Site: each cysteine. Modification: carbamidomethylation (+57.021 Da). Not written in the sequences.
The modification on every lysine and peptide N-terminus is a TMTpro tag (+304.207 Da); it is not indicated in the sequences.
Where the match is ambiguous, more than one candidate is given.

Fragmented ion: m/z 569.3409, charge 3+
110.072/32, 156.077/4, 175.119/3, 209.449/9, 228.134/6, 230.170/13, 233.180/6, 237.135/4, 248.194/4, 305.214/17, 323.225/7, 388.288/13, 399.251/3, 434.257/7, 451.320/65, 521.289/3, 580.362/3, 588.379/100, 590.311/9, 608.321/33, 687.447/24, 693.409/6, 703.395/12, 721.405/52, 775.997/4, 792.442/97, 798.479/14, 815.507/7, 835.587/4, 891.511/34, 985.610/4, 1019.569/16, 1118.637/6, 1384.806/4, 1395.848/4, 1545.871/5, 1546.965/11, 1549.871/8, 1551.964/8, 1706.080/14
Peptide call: ESSLAVQVHK (very high, 99%)
PTMs: only the fixed ones | Calculated mass: 1705.0020 Da | Precursor mass error: -0.6 ppm | Source protein: Titin (TTN, A0A9F5I8Y1) | Taxon: Python bivittatus | Precursor neutral mass: 1705.001 Da
What each peak is: y_1 = 451.320, y_2 = 588.379, y_3 = 687.447, y_4 = 815.507, y_6 = 985.610, b_1 = 434.257, b_2 = 521.289, b_3 = 608.321, b_4 = 721.405, b_5 = 792.442, b_6 = 891.511, b_7 = 1019.569, b_8 = 1118.637, y_4-NH3 = 798.479, b_3-H2O = 590.311, b_4-H2O = 703.395, a_4 = 693.409, int. VQ = 228.134, int. VH = 237.135, imm. H = 110.072, cleaved tag = 305.214

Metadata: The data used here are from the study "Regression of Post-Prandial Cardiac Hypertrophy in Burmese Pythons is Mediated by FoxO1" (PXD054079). Species of origin: Python bivittatus. Experimental condition: material: heart ventricle tissue; mixed: pooled feeding timepoints (TMT multiplex). Cleavage enzyme: trypsin. Instrument of acquisition: Q Exactive HF-X. Note that fragments of known charge are reported as if singly charged.